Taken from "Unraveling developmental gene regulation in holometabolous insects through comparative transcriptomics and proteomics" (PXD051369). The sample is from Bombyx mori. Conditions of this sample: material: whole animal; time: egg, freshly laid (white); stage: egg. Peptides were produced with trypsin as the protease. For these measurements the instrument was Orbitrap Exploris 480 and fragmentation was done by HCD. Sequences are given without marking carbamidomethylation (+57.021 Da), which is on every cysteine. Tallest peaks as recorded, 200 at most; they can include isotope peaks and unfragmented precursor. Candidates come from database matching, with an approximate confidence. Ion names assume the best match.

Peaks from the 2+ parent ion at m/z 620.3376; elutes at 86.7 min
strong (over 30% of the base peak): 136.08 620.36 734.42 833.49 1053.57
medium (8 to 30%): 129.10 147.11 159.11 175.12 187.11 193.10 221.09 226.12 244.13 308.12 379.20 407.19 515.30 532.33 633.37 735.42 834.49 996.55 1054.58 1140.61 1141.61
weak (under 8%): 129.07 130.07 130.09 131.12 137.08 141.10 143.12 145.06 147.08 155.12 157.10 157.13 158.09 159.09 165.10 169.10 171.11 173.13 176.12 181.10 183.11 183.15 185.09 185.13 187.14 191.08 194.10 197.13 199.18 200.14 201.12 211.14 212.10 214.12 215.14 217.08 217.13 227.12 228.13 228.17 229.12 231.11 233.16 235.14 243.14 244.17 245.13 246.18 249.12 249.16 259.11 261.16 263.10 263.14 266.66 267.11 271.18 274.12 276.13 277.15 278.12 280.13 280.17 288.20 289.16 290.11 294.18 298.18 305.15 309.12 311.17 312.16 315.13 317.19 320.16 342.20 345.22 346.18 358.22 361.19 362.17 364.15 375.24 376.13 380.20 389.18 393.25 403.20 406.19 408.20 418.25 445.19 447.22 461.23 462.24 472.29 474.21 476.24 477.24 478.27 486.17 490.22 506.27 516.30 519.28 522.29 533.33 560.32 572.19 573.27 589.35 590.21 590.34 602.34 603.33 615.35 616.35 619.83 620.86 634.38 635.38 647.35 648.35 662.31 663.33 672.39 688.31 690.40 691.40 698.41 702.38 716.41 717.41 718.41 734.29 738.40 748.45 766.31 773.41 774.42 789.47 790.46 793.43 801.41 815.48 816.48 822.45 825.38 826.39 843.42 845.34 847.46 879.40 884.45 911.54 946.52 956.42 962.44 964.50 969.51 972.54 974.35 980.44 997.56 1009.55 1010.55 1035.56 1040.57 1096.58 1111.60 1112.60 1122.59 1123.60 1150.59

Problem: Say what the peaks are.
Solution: 175.12 y1 +R, 288.20 y2 +L, 532.33 y4 +PF, 633.37 y5 +T, 317.19 y5++, 734.42 y6 +T, 833.49 y7 +V, 996.55 y8 +Y, 1053.57 y9 +G, 1140.61 y10 +S, 187.11 b2 +VS, 244.13 b3 +G, 158.09 y1-NH3, 271.18 y2-NH3, 418.25 y3-NH3, 515.30 y4-NH3, 616.35 y5-NH3, 716.41 y6-H2O, 815.48 y7-H2O, 1035.56 y9-H2O, 1122.59 y10-H2O, 169.10 b2-H2O, 226.12 b3-H2O, 389.18 b4-H2O, 159.11 a2, 145.06 internal-SG, 173.13 internal-VT-CO, 183.11 internal-VT-H2O, 193.10 internal-GY-CO, 201.12 internal-VT, 217.13 internal-PF-CO, 221.09 internal-GY, 233.16 internal-FL-CO, 235.14 internal-YV-CO, 245.13 internal-PF, 261.16 internal-FL, 263.14 internal-YV, 290.11 internal-SGY-H2O, 308.12 internal-SGY, 320.16 internal-GYV, 346.18 internal-TPF, 447.22 internal-TTPF, 136.08 imm Y, 137.08 imm Y isotope, 176.12 y1 isotope, 194.10 internal-GY-CO isotope, 227.12 b3-H2O isotope, 516.30 y4-NH3 isotope, 533.33 y4 isotope, 634.38 y5 isotope, 635.38 y5 2nd isotope, 735.42 y6 isotope, 816.48 y7-H2O isotope, 834.49 y7 isotope, 997.56 y8 isotope, 1054.58 y9 isotope, 1141.61 y10 isotope

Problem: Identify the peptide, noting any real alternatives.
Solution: VSGYVTTPFLR
Conf.: 99%